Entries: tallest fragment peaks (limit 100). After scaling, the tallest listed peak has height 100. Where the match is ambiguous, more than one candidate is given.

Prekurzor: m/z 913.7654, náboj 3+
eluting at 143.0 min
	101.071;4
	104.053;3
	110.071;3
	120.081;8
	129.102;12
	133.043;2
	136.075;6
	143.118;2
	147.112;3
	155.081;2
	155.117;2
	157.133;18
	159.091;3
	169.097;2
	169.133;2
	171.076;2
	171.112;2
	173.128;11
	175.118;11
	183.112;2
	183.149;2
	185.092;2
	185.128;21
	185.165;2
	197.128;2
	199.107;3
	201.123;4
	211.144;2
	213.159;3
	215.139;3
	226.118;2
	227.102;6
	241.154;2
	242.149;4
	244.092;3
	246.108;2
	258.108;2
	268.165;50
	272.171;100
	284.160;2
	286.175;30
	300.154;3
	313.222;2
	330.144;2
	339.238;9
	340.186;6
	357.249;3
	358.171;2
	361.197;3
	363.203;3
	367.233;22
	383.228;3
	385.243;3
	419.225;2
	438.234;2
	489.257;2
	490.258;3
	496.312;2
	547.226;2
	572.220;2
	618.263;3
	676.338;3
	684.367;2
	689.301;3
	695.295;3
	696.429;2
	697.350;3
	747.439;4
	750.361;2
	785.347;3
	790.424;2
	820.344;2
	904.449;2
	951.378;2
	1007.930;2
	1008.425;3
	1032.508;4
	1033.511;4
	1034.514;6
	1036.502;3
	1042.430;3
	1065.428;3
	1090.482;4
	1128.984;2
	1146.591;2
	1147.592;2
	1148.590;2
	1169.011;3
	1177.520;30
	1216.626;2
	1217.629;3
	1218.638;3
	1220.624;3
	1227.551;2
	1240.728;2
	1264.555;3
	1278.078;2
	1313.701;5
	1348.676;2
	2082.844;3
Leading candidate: ALTVPELTQQMFDAKNMMAAC(+57.02)DPR picked at isotope +1 [90%]
PTMs: carbamidomethylation on C21; Explained intensity: 67%; Observed mass: 2738.274 Da (M+1 peak)
Ion assignments: 101.071 immonium Q, 104.053 immonium M, 120.081 immonium F, 133.043 immonium C(cam), 157.133 a2+, 169.133 internal-VP-CO, 173.128 internal-TV-CO, 175.118 y1+, 183.112 internal-TV-H2O, 185.128 b2+, 197.128 internal-VP, 199.107 internal-PE-CO, 201.123 internal-TV, 215.139 internal-LT, 227.102 internal-PE, 268.165 b3-H2O+, 272.171 y2+, 286.175 b3+, 340.186 internal-PEL, 357.249 a4+, 358.171 internal-TQQ, 367.233 b4-H2O+, 385.243 b4+, 547.226 y4+, 618.263 y5+, 689.301 y6+, 697.350 internal-PELTQQ, 820.344 y7+, 951.378 y8+, 1007.930 y17++, 1008.425 y17++ M+1, 1065.428 y9+, 1128.984 y19++, 1169.011 y20-NH3++, 1177.520 y20++, 1264.555 y11+

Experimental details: The material is from Homo sapiens. Digestion of the proteins employed trypsin. Fragmentation was done with HCD.